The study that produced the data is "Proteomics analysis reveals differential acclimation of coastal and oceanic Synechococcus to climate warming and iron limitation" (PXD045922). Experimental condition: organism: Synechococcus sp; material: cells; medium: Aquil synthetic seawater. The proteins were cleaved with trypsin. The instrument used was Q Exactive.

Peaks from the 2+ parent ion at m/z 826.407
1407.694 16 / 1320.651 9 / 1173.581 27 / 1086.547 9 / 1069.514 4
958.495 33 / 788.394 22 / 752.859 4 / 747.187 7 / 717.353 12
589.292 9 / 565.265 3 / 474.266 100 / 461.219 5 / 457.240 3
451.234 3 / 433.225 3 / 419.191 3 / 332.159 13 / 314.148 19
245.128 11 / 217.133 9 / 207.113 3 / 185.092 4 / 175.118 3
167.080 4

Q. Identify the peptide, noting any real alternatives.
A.
#1 FPSFSQGLAQDPTTR 99%

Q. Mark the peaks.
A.
175.118  y1
474.266  y4
589.292  y5
717.353  y6
788.394  y7
451.234  y8(2+)
958.495  y9
1086.547  y10
1173.581  y11
1320.651  y12
1407.694  y13
245.128  b2
332.159  b3
457.240  y4-NH3
1069.514  y10-NH3
314.148  b3-H2O
461.219  b4-H2O
217.133  a2
167.080  internal PS-H2O
185.092  internal PS
419.191  internal PSFS

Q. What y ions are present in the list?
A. y1, y4, y5, y6, y7, y8, y9, y10, y11, y12 and y13.

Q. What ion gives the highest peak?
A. Ion y4 is the peak at m/z 474.266: the last 4 residues (PTTR), charge 1+.

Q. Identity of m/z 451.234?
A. The m/z 451.234 peak is y8(2+), meaning the last 8 residues (LAQDPTTR), charge 2+.

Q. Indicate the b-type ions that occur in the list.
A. b2 and b3.